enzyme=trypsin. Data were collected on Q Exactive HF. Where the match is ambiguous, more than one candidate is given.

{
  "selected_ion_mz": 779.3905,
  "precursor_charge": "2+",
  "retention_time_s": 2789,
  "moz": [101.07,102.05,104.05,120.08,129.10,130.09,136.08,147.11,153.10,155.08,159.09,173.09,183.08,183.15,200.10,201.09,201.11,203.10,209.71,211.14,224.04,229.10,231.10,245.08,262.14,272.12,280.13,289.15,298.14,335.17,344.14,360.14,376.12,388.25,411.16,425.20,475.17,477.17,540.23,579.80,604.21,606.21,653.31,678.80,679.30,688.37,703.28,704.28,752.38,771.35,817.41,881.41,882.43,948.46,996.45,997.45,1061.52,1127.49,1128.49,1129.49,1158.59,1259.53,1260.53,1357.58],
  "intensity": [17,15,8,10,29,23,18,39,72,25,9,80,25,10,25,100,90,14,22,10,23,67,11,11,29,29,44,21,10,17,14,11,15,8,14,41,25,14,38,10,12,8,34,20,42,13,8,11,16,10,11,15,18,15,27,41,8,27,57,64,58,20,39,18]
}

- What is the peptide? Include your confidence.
  AEAQPLMENWLQK, probability 99%

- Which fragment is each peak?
  147.11 y1, 388.25 y3, 688.37 y5, 817.41 y6, 948.46 y7, 1158.59 y9, 579.80 y9(2+), 201.09 b2, 272.12 b3, 129.10 y1-H2O, 130.09 y1-NH3, 183.08 b2-H2O, 173.09 a2, 771.35 int. PLMENW, 101.07 Imm-Q, 102.05 Imm-E, 104.05 Imm-M, 159.09 Imm-W
Looks chimeric with: EAPMMDEVLDYDK (2+, m/z 778.34): 262.14 y2, 298.14 b3, 425.20 y3, 540.23 y4, 653.31 y5, 752.38 y6, 996.45 y8, 1127.49 y9